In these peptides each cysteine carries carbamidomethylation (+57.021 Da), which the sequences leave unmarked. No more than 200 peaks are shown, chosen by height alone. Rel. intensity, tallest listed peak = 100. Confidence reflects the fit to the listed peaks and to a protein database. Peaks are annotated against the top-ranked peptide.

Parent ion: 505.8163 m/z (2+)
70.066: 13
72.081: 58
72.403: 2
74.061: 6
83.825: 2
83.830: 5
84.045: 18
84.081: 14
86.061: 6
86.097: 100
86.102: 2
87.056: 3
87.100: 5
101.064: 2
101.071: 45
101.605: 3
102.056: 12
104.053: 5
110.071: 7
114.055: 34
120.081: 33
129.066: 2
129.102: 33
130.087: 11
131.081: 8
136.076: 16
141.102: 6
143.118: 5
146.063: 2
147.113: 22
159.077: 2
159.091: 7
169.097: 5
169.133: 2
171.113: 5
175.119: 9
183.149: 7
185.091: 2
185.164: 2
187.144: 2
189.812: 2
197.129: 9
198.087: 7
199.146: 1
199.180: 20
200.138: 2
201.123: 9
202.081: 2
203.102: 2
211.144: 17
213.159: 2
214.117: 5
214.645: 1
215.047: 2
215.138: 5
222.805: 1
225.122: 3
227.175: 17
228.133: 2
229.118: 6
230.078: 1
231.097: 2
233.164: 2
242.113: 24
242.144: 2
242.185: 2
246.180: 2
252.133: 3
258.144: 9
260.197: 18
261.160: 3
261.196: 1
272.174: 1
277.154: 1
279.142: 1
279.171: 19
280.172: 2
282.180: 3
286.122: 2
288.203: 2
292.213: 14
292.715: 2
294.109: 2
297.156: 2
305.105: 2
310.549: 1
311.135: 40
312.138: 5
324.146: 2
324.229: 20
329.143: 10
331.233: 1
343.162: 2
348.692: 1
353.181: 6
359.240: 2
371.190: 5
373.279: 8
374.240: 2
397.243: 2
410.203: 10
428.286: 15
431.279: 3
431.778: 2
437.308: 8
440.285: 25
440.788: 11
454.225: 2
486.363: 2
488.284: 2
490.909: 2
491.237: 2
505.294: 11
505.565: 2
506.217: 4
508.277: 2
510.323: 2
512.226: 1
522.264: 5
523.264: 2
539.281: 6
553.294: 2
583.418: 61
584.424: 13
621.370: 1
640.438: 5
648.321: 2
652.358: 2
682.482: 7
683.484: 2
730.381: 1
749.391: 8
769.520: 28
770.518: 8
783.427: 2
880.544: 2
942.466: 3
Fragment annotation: y1 +K = 147.113, y2 +L = 260.197, y3 +I = 373.279, y4 +L = 486.363, y5 +P = 583.418, y5(2+) = 292.213, y6 +V = 682.482, y7 +S = 769.520, b1 +[+42.0106]-A = 114.055, b2 +Q = 242.113, b3 +S = 329.143, y1-H2O = 129.102, y1-NH3 = 130.087, y2-H2O = 242.185, y8-NH3 = 880.544, y8-H2O(2+) = 440.285, b3-H2O = 311.135, b4-H2O = 410.203, a1 = 86.061, a2 = 214.117, int(VP-CO) = 169.133, int(PL-CO) = 183.149, int(VP) = 197.129, int(LI-CO) = 199.180, int(PL) = 211.144, int(LI) = 227.175, int(PLI) = 324.229, int(SVPL) = 397.243, immonium P = 70.066, immonium V = 72.081, immonium Q-NH3 = 84.045, immonium K-NH3 = 84.081, immonium L/I = 86.097, immonium Q = 101.071, immonium L/I+i = 87.100, y5(2+)+i = 292.715, b3-H2O+i = 312.138, y8-H2O(2+)+i = 440.788, y5+i = 584.424, y6+i = 683.484, y7+i = 770.518
Best match: [+42.0106]-AQSVPLILK
Reliability: almost certain, 99%
Modifications: acetylation on the N-terminus; Formula: C47H83N11O13; Monoisotopic mass: 1009.6172 Da; Matched intensity: 66%; Bond coverage: 8 of 8; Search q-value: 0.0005; Taxon: Psylliodes chrysocephalus; Measured neutral mass: 1009.618 Da; Order not shown by the fragments: none

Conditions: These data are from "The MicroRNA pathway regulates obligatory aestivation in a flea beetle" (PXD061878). Species: Psylliodes chrysocephalus. Sample conditions: material: whole body, adult females (pool of 4). enzyme=trypsin. Precursors were fragmented using HCD; instrument: Q Exactive.